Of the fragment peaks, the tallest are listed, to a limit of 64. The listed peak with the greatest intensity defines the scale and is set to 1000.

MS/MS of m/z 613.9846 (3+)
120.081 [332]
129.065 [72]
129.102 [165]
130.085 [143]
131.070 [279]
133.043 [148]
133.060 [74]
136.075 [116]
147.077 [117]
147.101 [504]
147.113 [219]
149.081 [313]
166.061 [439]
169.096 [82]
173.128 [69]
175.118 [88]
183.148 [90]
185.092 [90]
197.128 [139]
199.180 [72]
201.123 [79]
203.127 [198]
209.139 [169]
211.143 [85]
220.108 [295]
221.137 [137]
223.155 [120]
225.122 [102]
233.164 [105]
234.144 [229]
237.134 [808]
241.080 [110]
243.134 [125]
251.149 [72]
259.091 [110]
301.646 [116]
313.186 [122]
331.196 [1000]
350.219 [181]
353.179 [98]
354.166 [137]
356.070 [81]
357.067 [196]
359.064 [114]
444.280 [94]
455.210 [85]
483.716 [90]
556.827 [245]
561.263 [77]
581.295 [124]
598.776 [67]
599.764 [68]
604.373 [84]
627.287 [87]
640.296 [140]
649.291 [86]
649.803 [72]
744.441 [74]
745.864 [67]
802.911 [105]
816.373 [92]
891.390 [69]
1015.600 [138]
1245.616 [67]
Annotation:
y1 +K 147.113
y2 +S 234.144
y3 +P 331.196
y4 +I 444.280
y13(2+) 745.864
b2 +VH 237.134
b3 +I 350.219
b7(2+) 455.210
b8(2+) +G 483.716
b10(2+) +MV 598.776
y1-H2O 129.102
y1-NH3 130.085
y3-H2O 313.186
b11-H2O(2+) 640.296
a2 209.139
imm(F) 120.081
Plausible peptides: {"VHIFFQDGMVTVIPSK, carrying a sodium ion in place of a proton (+21.982 Da) at an undetermined site": "90%"}
Protein match: Mucin-2 (Fcgbpl1, E9PVG8) | Location: 2470-2485 | Species: Mus musculus

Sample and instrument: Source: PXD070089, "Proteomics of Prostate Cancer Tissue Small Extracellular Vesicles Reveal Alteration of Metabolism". The biological source of the sample is Mus musculus. The sample: material: prostate tissue small extracellular vesicles; extract: ultracentrifugation with iodixanol density cushion. Protein cleavage by trypsin. Data were collected with HCD fragmentation on Q Exactive HF.